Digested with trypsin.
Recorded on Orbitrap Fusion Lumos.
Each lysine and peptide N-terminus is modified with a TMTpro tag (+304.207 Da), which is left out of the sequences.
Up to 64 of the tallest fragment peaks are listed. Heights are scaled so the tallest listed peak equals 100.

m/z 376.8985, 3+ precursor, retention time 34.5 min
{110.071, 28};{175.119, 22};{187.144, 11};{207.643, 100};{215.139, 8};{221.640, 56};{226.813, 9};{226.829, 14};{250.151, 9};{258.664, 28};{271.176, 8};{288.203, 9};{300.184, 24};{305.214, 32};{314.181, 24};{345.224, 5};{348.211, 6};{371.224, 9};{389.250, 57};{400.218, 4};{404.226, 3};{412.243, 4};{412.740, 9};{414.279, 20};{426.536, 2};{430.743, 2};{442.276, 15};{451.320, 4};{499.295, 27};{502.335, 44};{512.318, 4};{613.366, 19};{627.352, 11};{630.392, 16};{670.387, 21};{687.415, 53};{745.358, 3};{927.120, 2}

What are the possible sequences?
HGQITIR
Est. probability: 0.99
Also possible: none close

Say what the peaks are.
m/z 110.07: immonium H
m/z 175.12: y1
m/z 187.14: int(IT-CO)
m/z 215.14: int(IT)
m/z 221.64: b1 2+
m/z 250.15: b2 2+
m/z 271.18: y2-NH3
m/z 288.20: y2
m/z 305.21: cleaved tag
m/z 314.18: b3 2+
m/z 371.22: prec-NH3 3+
m/z 389.25: y3
m/z 400.22: int(GQIT)
m/z 412.24: b5-H2O 2+
m/z 414.28: a1
m/z 442.28: b1
m/z 499.30: b2
m/z 502.34: y4
m/z 613.37: y5-NH3
m/z 627.35: b3
m/z 630.39: y5
m/z 670.39: y6-NH3
m/z 687.42: y6

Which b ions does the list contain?
b1, b2 and b3.

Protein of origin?
Large ribosomal subunit protein uL2 (rplB, Q6MJ17), residues 46 to 52.

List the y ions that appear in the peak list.
y1, y2, y3, y4, y5 and y6.

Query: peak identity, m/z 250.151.
The peak at m/z 250.151 comes from b2 2+, that is, the first 2 residues (HG), charge 2+.